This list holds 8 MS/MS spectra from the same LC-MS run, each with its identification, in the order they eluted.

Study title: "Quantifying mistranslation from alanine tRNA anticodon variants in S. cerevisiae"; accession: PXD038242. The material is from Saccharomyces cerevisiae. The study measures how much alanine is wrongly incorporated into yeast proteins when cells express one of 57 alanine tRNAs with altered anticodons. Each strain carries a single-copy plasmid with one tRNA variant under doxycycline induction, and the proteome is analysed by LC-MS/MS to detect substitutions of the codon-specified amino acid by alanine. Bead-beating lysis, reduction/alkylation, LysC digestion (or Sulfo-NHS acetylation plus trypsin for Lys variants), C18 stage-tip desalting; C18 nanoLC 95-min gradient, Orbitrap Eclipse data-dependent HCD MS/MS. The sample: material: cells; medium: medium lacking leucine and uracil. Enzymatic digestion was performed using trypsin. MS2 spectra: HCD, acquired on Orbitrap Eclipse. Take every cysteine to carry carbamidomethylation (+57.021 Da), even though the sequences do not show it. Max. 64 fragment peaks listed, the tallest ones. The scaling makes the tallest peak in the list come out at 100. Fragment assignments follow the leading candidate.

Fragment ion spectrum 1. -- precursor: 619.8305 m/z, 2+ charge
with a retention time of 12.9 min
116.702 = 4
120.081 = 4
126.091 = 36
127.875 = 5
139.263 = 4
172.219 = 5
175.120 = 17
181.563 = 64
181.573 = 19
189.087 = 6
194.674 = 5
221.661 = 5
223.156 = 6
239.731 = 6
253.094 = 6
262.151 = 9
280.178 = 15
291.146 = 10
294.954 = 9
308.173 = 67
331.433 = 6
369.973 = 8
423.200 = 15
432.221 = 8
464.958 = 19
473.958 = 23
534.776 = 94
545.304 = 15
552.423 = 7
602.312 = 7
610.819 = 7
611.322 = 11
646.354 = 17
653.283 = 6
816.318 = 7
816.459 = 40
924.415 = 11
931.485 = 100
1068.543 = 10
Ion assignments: 175.120 y1 +R | 432.221 y3 +QE | 545.304 y4 +I | 646.354 y5 +T | 816.459 y6 +K[+42.0106] | 931.485 y7 +D | 1068.543 y8 +H | 534.776 y8++ | 308.173 b2 +K[+42.0106]H | 423.200 b3 +D | 291.146 b2-NH3 | 280.178 a2 | 610.819 parent-H2O++ | 611.322 parent-NH3++ | 253.094 internal HD | 126.091 immonium K(ac)-NH3
Potential peptides:
1) K[+42.0106]HDK[+42.0106]TIQER, 0.90
Organism: Saccharomyces cerevisiae; Observed mass: 1237.646 Da

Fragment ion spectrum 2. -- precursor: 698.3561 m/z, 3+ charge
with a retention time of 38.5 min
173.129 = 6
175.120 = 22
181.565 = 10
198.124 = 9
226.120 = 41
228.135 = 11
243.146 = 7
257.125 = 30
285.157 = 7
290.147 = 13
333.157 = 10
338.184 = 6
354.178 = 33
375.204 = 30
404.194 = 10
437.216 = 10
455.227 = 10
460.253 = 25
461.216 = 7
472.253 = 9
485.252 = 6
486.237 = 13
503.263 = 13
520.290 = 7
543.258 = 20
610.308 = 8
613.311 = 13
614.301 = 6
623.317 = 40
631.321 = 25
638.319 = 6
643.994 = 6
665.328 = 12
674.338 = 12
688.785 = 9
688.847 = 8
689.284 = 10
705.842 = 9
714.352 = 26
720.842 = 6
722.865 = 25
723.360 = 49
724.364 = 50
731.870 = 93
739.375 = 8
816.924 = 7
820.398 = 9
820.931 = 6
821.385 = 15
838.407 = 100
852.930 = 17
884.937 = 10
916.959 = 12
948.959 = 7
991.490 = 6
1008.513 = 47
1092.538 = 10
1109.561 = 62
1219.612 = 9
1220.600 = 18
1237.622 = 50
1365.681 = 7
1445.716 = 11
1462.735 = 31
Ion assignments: 175.120 y1 +R | 290.147 y2 +D | 460.253 y3 +K[+42.0106] | 623.317 y4 +Y | 724.364 y5 +T | 838.407 y6 +N | 1008.513 y7 +K[+42.0106] | 1109.561 y8 +T | 1237.622 y9 +Q | 1365.681 y10 +Q | 1462.735 y11 +P | 731.870 y11++ | 816.924 y12++ +K[+42.0106] | 257.125 b3 +GAQ | 404.194 b4 +F | 461.216 b5 +G | 631.321 b6 +K[+42.0106] | 820.398 y6-H2O | 821.385 y6-NH3 | 991.490 y7-NH3 | 1092.538 y8-NH3 | 1219.612 y9-H2O | 1220.600 y9-NH3 | 610.308 y9-H2O++ | 674.338 y10-H2O++ | 1445.716 y11-NH3 | 722.865 y11-H2O++ | 723.360 y11-NH3++ | 613.311 b6-H2O | 614.301 b6-NH3 | 198.124 internal PQ-CO | 226.120 internal PQ | 228.135 internal GK[+42.0106] | 285.157 internal K[+42.0106]N | 333.157 internal QFG | 354.178 internal PQQ | 375.204 internal FGK[+42.0106] | 455.227 internal PQQT | 472.253 internal FGK[+42.0106]P | 503.263 internal QFGK[+42.0106] | 739.375 internal PQQTK[+42.0106]N
Potential peptides:
1) GAQFGK[+42.0106]PQQTK[+42.0106]NTYK[+42.0106]DR, 0.90
Organism: Saccharomyces cerevisiae; Observed mass: 2092.046 Da

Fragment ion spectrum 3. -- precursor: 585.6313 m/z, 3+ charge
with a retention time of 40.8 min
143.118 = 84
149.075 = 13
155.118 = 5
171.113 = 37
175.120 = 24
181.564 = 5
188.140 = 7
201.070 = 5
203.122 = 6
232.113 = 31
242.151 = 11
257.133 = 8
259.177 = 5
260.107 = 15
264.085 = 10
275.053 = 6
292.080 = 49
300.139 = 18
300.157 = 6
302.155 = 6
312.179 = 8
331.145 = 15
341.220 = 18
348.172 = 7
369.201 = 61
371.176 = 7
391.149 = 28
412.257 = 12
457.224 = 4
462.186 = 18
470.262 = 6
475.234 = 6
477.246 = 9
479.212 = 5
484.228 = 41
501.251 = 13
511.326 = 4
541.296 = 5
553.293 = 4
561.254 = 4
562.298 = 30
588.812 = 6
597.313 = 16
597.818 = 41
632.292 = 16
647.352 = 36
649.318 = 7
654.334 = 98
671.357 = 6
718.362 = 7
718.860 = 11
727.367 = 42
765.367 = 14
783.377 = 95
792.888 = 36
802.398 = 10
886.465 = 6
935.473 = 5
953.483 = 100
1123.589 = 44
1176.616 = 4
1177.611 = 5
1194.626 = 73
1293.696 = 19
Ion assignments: 175.120 y1 +R | 312.179 y2 +H | 369.201 y3 +G | 484.228 y4 +D | 597.313 y5 +L | 654.334 y6 +G | 783.377 y7 +E | 953.483 y8 +K[+42.0106] | 477.246 y8++ | 1123.589 y9 +K[+42.0106] | 562.298 y9++ | 1194.626 y10 +A | 597.818 y10++ | 1293.696 y11 +V | 647.352 y11++ | 727.367 y12++ +C | 792.888 y13++ +M | 171.113 b2 +AV | 302.155 b3 +M | 462.186 b4 +C | 561.254 b5 +V | 632.292 b6 +A | 802.398 b7 +K[+42.0106] | 765.367 y7-H2O | 935.473 y8-H2O | 553.293 y9-H2O++ | 1176.616 y10-H2O | 1177.611 y10-NH3 | 588.812 y10-H2O++ | 718.362 y12-H2O++ | 718.860 y12-NH3++ | 143.118 a2 | 232.113 internal CV-CO | 242.151 internal AK[+42.0106] | 260.107 internal CV | 264.085 internal MC-CO | 292.080 internal MC | 300.157 internal K[+42.0106]E | 331.145 internal CVA | 341.220 internal K[+42.0106]K[+42.0106] | 391.149 internal VMC | 412.257 internal AK[+42.0106]K[+42.0106] | 470.262 internal K[+42.0106]K[+42.0106]E | 501.251 internal CVAK[+42.0106] | 511.326 internal VAK[+42.0106]K[+42.0106] | 541.296 internal AK[+42.0106]K[+42.0106]E
Potential peptides:
1) AVMCVAK[+42.0106]K[+42.0106]EGLDGHR, 0.90
Organism: Saccharomyces cerevisiae; Observed mass: 1753.872 Da

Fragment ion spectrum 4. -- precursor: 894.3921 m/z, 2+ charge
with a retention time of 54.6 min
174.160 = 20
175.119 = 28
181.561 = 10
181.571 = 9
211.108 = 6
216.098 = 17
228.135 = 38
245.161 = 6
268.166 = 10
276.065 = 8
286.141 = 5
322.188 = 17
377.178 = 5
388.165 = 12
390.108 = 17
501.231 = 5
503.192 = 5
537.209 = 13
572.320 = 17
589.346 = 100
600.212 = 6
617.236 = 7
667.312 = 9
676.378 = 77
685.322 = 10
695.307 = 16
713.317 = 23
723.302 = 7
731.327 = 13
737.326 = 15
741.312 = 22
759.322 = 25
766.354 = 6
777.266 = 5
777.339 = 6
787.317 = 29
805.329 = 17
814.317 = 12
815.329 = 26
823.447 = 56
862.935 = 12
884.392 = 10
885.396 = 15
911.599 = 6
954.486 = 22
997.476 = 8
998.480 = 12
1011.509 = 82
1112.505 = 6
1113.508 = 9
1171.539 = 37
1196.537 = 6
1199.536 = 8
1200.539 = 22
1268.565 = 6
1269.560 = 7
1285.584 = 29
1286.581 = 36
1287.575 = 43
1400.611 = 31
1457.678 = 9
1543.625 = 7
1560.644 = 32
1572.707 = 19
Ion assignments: 175.119 y1 +R | 322.188 y2 +F | 589.346 y4 +PK[+42.0106] | 676.378 y5 +S | 823.447 y6 +F | 954.486 y7 +M | 1011.509 y8 +G | 1171.539 y9 +C | 1285.584 y10 +N | 1400.611 y11 +D | 1560.644 y12 +C | 228.135 b2 +GK[+42.0106] | 388.165 b3 +C | 503.192 b4 +D | 617.236 b5 +N | 777.266 b6 +C | 600.212 b10++ | 572.320 y4-NH3 | 1268.565 y10-NH3 | 1543.625 y12-NH3 | 211.108 b2-NH3 | 268.166 internal PK[+42.0106] | 276.065 internal CD | 390.108 internal CDN | 1269.560 y10-NH3 isotope | 1286.581 y10 isotope | 1287.575 y10 2nd isotope
Potential peptides:
1) GK[+42.0106]CDNCGMFSPK[+42.0106]FR, 0.90
Organism: Saccharomyces cerevisiae; Observed mass: 1786.770 Da

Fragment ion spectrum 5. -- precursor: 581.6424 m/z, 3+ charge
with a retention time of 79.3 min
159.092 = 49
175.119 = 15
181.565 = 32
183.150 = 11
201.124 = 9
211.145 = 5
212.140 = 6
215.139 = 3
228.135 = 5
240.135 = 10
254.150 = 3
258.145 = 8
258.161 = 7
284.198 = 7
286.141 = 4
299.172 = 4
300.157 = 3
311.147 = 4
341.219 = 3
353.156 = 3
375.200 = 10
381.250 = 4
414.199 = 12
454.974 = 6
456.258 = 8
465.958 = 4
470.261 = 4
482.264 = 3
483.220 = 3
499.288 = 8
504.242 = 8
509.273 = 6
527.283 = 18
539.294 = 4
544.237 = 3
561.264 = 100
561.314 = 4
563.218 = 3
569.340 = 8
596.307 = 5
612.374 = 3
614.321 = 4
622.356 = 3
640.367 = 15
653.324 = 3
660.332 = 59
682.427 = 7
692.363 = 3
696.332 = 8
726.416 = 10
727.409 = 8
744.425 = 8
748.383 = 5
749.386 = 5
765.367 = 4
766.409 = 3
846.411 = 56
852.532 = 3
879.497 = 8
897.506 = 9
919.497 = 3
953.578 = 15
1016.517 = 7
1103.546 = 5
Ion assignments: 175.119 y1 +R | 375.200 y3 +AE | 504.242 y4 +E | 561.264 y5 +G | 660.332 y6 +V | 846.411 y7 +W | 1016.517 y8 +K[+42.0106] | 1103.546 y9 +S | 228.135 b2 +K[+42.0106]G | 299.172 b3 +A | 414.199 b4 +D | 527.283 b5 +I | 640.367 b6 +L | 897.506 b8 +SK[+42.0106] | 544.237 y5-NH3 | 749.386 y13-H2O++ | 509.273 b5-H2O | 622.356 b6-H2O | 879.497 b8-H2O | 499.288 a5 | 612.374 a6 | 201.124 internal LS | 240.135 internal SK[+42.0106]-H2O | 258.145 internal SK[+42.0106] | 286.141 internal VGE | 300.157 internal ADI | 456.258 internal K[+42.0106]WV | 159.092 immonium W
Potential peptides:
1) K[+42.0106]GADILSK[+42.0106]WVGEAER, 0.90
Organism: Saccharomyces cerevisiae; Observed mass: 1741.905 Da

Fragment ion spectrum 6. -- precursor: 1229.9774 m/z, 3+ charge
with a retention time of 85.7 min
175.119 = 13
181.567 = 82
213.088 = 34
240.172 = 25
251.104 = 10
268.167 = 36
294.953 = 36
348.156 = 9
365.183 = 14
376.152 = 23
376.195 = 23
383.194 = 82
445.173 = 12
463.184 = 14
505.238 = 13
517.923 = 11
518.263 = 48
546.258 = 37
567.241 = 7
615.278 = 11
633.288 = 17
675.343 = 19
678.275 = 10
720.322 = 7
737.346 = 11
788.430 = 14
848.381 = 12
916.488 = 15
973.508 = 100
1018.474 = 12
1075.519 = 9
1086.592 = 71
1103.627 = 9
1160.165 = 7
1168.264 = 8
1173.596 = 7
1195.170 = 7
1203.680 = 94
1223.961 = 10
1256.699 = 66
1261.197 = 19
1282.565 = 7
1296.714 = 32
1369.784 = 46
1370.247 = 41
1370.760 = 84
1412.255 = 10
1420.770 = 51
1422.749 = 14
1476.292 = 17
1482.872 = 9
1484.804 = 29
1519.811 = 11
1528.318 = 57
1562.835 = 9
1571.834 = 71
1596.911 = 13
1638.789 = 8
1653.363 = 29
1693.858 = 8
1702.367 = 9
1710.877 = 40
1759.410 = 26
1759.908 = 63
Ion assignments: 175.119 y1 +R | 376.195 y3 +SN | 505.238 y4 +E | 675.343 y5 +K[+42.0106] | 788.430 y6 +L | 916.488 y7 +Q | 973.508 y8 +G | 1086.592 y9 +L | 1256.699 y10 +K[+42.0106] | 1369.784 y11 +I | 1482.872 y12 +I | 1596.911 y13 +N | 1103.627 y18++ | 1160.165 y19++ +L | 1203.680 y20++ +S | 1261.197 y21++ +D | 1296.714 y22++ +A | 1370.247 y23++ +F | 1420.770 y24++ +T | 1484.804 y25++ +Q | 1528.318 y26++ +S | 1571.834 y27++ +S | 1653.363 y28++ +Y | 1710.877 y29++ +D | 1759.410 y30++ +P | 268.167 b2 +K[+42.0106]P | 383.194 b3 +D | 546.258 b4 +Y | 633.288 b5 +S | 720.322 b6 +S | 848.381 b7 +Q | 1282.565 b11 | 1638.789 b14 +SLR | 1195.170 y20-NH3++ | 1412.255 y24-NH3++ | 1476.292 y25-NH3++ | 1519.811 y26-NH3++ | 1562.835 y27-H2O++ | 1702.367 y29-NH3++ | 365.183 b3-H2O | 615.278 b5-H2O | 240.172 a2 | 518.263 a4 | 1223.961 parent-H2O+++ | 213.088 internal PD | 251.104 internal YS | 376.152 internal PDY | 463.184 internal PDYS | 678.275 internal PDYSSQ | 1370.760 y23++ isotope | 1759.908 y30++ isotope
Potential peptides:
1) K[+42.0106]PDYSSQTFADSLRPINENIIK[+42.0106]LGQLK[+42.0106]ESNR, 0.90
Organism: Saccharomyces cerevisiae; Observed mass: 3686.910 Da

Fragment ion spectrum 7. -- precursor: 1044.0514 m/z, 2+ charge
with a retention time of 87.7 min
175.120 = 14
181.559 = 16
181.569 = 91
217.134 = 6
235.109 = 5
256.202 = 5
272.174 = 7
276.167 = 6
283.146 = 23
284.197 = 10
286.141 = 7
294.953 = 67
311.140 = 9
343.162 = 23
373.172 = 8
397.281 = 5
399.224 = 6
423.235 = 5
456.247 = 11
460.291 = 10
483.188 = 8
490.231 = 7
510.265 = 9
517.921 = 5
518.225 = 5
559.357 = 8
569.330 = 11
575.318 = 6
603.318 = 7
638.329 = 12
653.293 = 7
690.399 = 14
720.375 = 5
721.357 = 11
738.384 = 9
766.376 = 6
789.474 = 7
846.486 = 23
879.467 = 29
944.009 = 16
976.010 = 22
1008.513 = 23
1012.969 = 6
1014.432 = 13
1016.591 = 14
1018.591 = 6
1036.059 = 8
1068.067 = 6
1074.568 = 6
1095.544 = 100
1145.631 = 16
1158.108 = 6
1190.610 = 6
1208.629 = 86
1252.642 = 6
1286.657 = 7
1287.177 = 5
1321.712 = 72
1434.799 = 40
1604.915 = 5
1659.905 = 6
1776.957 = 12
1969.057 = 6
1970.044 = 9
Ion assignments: 175.120 y1 +R | 276.167 y2 +T | 423.235 y3 +F | 510.265 y4 +S | 638.329 y5 +Q | 1008.513 y8 +EAK[+42.0106] | 1095.544 y9 +S | 1321.712 y11 +LI | 1434.799 y12 +L | 1604.915 y13 +K[+42.0106] | 1776.957 y15 +GD | 311.140 b2 +YF | 483.188 b4 +GD | 653.293 b5 +K[+42.0106] | 766.376 b6 +L | 879.467 b7 +L | 1208.629 b10 +ISE | 1190.610 b10-H2O | 283.146 a2 | 738.384 a6 | 235.109 internal SF | 256.202 internal K[+42.0106]L-CO | 284.197 internal K[+42.0106]L | 286.141 internal DK[+42.0106] | 343.162 internal GDK[+42.0106] | 397.281 internal K[+42.0106]LL | 399.224 internal DK[+42.0106]L | 456.247 internal GDK[+42.0106]L | 490.231 internal FGDK[+42.0106]
Potential peptides:
1) YFGDK[+42.0106]LLISEAK[+42.0106]QSFTR, 0.90
Organism: Saccharomyces cerevisiae; Observed mass: 2086.088 Da

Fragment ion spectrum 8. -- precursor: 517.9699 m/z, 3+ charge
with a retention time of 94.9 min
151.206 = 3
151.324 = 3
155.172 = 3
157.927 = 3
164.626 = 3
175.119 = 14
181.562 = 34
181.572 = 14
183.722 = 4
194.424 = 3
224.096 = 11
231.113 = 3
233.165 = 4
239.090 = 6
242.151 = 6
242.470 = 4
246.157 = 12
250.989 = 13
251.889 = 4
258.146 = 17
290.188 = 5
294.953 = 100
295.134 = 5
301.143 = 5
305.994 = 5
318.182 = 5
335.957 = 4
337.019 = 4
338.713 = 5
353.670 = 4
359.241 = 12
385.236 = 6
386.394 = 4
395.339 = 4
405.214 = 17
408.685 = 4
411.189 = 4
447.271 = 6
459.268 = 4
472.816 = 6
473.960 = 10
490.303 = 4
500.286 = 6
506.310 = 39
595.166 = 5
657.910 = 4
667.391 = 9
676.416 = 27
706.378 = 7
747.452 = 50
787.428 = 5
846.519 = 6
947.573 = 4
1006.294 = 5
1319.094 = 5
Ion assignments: 175.119 y1 +R | 246.157 y2 +A | 359.241 y3 +L | 506.310 y4 +F | 676.416 y5 +K[+42.0106] | 338.713 y5++ | 747.452 y6 +A | 846.519 y7 +V | 947.573 y8 +T | 258.146 b2 +SK[+42.0106] | 405.214 b3 +F | 706.378 b6 +LST | 500.286 b4-H2O
Potential peptides:
1) SK[+42.0106]FLSTVAK[+42.0106]FLAR, 0.90
Organism: Saccharomyces cerevisiae; Observed mass: 1550.888 Da